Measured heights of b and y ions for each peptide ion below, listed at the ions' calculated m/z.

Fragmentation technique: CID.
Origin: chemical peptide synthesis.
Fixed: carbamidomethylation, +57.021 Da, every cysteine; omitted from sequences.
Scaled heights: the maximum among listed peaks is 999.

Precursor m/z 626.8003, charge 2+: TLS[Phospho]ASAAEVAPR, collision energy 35
215.139 70 b2
272.172 220 y2
321.682 10 y6²⁺
343.209 999 y3
382.137 90 b3
442.277 200 y4
453.174 30 b4
519.734 50 y10²⁺
540.207 30 b5
571.320 200 y5
576.276 50 y11²⁺
611.244 20 b6
642.357 150 y6
682.281 20 b7
713.394 190 y7
800.426 160 y8
811.323 30 b8
871.463 50 y9
910.392 40 b9
981.429 60 b10
1038.462 130 y10

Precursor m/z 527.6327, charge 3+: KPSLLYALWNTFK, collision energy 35
294.181 50 y2
313.187 30 b3
348.179 190 y5²⁺
351.713 50 b6²⁺
387.231 230 b7²⁺
395.229 70 y3
404.721 300 y6²⁺
426.271 60 b4
440.240 140 y7²⁺
443.773 619 b8²⁺
509.272 450 y4
521.771 40 y8²⁺
536.813 20 b9²⁺
539.355 110 b5
578.313 10 y9²⁺
593.835 70 b10²⁺
644.358 60 b11²⁺
678.372 100 y11²⁺
695.351 999 y5
702.419 170 b6
717.893 80 b12²⁺
726.898 20 y12²⁺
773.456 430 b7
808.435 220 y6
879.472 60 y7
886.540 120 b8

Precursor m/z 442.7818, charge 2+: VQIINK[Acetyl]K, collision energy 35
147.113 10 y1
228.134 509 b2
317.218 20 y2
329.218 20 y5²⁺
341.218 230 b3
369.729 10 b6²⁺
393.248 60 y6²⁺
431.261 150 y3
454.302 40 b4
544.345 400 y4
568.345 10 b5
657.429 999 y5

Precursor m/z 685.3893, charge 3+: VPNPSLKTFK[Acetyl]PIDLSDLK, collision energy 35
260.197 130 y2
311.171 40 b3
419.245 20 b8²⁺
450.755 100 y8²⁺
462.256 20 y4
492.779 10 b9²⁺
495.256 20 b5
535.808 40 y9²⁺
575.340 120 y5
577.832 80 b10²⁺
608.340 80 b6
609.342 40 y10²⁺
626.358 20 b11²⁺
659.866 60 y11²⁺
690.367 50 y6
723.914 40 y12²⁺
736.435 50 b7
740.414 120 b13²⁺
780.456 40 y13²⁺
796.956 20 b14²⁺
803.451 30 y7
823.972 60 y14²⁺
837.483 10 b8
840.472 10 b15²⁺
872.498 999 y15²⁺
897.985 450 b16²⁺
900.504 559 y8
929.520 480 y16²⁺
954.527 40 b17²⁺
978.046 80 y17²⁺
984.551 40 b9
1070.609 40 y9
1154.657 90 b10
1217.678 20 y10
1318.725 20 y11

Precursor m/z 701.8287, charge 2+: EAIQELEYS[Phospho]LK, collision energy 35
260.197 70 y2
314.171 80 b3
360.154 30 y5²⁺
416.696 20 y6²⁺
427.195 509 y3
442.230 150 b4
481.218 20 y7²⁺
545.247 380 y8²⁺
571.272 240 b5
590.259 699 y4
601.789 370 y9²⁺
637.307 80 y10²⁺
684.356 999 b6
719.301 280 y5
813.399 180 b7
832.385 539 y6
961.428 390 y7
976.462 100 b8
1089.486 180 y8
1202.570 50 y9
1256.545 90 b10
1273.608 10 y10

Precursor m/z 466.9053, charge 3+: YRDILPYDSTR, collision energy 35
274.645 10 b4²⁺
331.187 170 b5²⁺
363.199 20 y3
369.674 999 y6²⁺
379.713 100 b6²⁺
426.217 20 y7²⁺
461.245 20 b7²⁺
478.226 90 y4
518.759 30 b8²⁺
548.283 110 b4
641.289 50 y5
661.367 460 b5
738.342 260 y6

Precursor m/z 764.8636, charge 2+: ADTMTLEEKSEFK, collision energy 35
288.119 90 b3
294.181 230 y2
419.159 20 b4
423.224 30 y3
505.264 20 y8²⁺
510.256 230 y4
520.207 50 b5
555.787 130 y9²⁺
618.277 20 b11²⁺
621.308 110 y10²⁺
633.291 60 b6
638.351 200 y5
671.832 999 y11²⁺
691.811 20 b12²⁺
729.345 90 y12²⁺
767.393 20 y6
891.376 80 b8
896.436 490 y7
1009.520 390 y8
1019.471 30 b9
1106.503 40 b10
1110.568 450 y9
1235.546 260 b11
1241.608 60 y10
1342.656 20 y11
1382.614 80 b12